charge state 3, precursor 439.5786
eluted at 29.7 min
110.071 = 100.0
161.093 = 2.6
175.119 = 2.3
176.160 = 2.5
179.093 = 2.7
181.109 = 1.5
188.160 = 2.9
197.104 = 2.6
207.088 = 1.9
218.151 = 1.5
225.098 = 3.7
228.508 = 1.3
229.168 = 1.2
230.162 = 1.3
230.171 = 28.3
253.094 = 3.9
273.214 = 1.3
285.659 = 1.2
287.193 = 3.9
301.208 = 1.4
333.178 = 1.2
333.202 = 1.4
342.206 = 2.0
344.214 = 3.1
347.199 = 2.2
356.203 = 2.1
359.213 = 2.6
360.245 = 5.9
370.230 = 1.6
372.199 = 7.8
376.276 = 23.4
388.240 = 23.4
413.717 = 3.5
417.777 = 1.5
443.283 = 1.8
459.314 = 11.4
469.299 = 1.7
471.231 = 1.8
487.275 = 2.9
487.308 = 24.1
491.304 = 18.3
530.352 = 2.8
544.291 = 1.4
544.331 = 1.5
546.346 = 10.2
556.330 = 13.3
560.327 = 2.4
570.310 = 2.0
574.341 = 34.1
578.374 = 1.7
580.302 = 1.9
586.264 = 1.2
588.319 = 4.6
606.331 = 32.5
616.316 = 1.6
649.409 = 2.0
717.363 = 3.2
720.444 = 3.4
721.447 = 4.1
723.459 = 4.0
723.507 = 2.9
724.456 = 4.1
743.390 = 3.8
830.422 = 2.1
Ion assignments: Imm-H (110.071); b4 (574.341); y3 (606.331); whole tag (230.171); b3 (487.308); y1 (376.276); b2 (388.240); y2 (491.304); b4-H2O (556.330); a3 (459.314); a4 (546.346); y4^2+ (372.199); a2 (360.245); y3-H2O (588.319); internal HD (253.094); b1 (287.193); y4 (743.390); internal SH (225.098); b6^2+ (413.717); internal SH-CO (197.104); b5-H2O^2+ (347.199); b5^2+ (356.203); y5 (830.422); internal SH-H2O (207.088); b7^2+ (471.231); b3-H2O (469.299); b2-H2O (370.230)
Best hit: (tmt)-GTVSHDDK(tmt)
Assignment confidence: 99%
Mods: a TMT 6/10/11-plex tag on the N-terminus and a TMT 6/10/11-plex tag on K8 | Chemical formula: C50[13C]8H95N13[15N]2O19 | Matched intensity: 82% | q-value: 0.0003 | Precursor neutral mass: 1315.714 Da

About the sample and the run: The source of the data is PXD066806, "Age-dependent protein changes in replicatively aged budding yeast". Sample source (organism): Saccharomyces cerevisiae. Nuclei isolated with a kit, bead-beaten in urea buffer, reduced, alkylated, methanol/chloroform precipitated, trypsin digested, C18 desalted, TMT labelled and pooled; nano C18 LC, 2 h gradient, Q Exactive HF-X, HCD MS2. The proteins underwent trypsin digestion.